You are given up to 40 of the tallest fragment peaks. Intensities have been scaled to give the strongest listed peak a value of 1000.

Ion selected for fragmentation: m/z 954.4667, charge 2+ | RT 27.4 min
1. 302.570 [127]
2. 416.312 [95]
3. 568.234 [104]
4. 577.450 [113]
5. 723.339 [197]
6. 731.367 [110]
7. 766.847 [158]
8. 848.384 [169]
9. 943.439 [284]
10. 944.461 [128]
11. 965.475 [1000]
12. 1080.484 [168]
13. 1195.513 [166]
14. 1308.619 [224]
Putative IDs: {"VLYSHLDDPHGQEIER": "highly likely"}
PTMs: none | Theoretical neutral mass: 1906.9173 Da | Explained intensity: 81% | Precursor neutral mass: 1906.919 Da | Order not fixed by the main ion series: V1-L2, P9-H10, G11-R16
Peak labels:
1. 302.570 [127] ?
2. 416.312 [95] ?
3. 568.234 [104] ?
4. 577.450 [113] ?
5. 723.339 [197] y12^2
6. 731.367 [110] y6
7. 766.847 [158] y13^2
8. 848.384 [169] y14^2
9. 943.439 [284] b8
10. 944.461 [128] ?
11. 965.475 [1000] y8
12. 1080.484 [168] y9
13. 1195.513 [166] y10
14. 1308.619 [224] y11

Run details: In terms of species, the sample is from Aspergillus brasiliensis CBS 101740. Conditions of this sample: strain: CBS 101740; material: conidia; treatment: pulsed light; dose: 1.24 J/cm2. The protease here was trypsin. The measurements were made on Q Exactive HF.